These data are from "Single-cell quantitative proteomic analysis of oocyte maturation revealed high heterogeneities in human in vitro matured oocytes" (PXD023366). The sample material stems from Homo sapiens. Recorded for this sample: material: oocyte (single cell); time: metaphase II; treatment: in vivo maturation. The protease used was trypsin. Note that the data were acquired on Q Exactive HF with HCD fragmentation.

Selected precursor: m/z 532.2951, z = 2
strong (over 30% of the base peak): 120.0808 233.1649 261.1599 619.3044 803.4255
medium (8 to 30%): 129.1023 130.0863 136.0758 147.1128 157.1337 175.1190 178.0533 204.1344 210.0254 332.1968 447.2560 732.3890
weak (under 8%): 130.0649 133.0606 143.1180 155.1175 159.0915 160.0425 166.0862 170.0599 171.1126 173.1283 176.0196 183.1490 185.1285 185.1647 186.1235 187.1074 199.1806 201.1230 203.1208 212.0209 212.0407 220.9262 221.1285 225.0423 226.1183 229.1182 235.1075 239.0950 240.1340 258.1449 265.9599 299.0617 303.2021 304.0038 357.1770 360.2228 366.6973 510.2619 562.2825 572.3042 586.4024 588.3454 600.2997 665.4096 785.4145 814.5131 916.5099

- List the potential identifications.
  FLALGDSGVGK - 99%

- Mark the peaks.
  120.0808 (F immonium) | 129.1023 (y1-18) | 130.0863 (y1-17) | 143.1180 (int(LG-28)) | 147.1128 (y1) | 157.1337 (int(LA-28)) | 171.1126 (int(LG)) | 185.1285 (int(LA)) | 186.1235 (y2-18) | 187.1074 (y2-17) | 204.1344 (y2) | 233.1649 (a2) | 261.1599 (b2) | 303.2021 (y3) | 332.1968 (b3) | 357.1770 (int(ALGD)) | 360.2228 (y4) | 366.6973 (y8^2) | 447.2560 (y5) | 562.2825 (y6) | 619.3044 (y7) | 732.3890 (y8) | 785.4145 (y9-18) | 803.4255 (y9) | 916.5099 (y10)

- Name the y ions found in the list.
  y1, y2, y3, y4, y5, y6, y7, y8, y9 and y10.

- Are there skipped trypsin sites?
  No site was missed.

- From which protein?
  Ras-related protein Rab-27A (RAB27A, P51159), residues 12 to 22.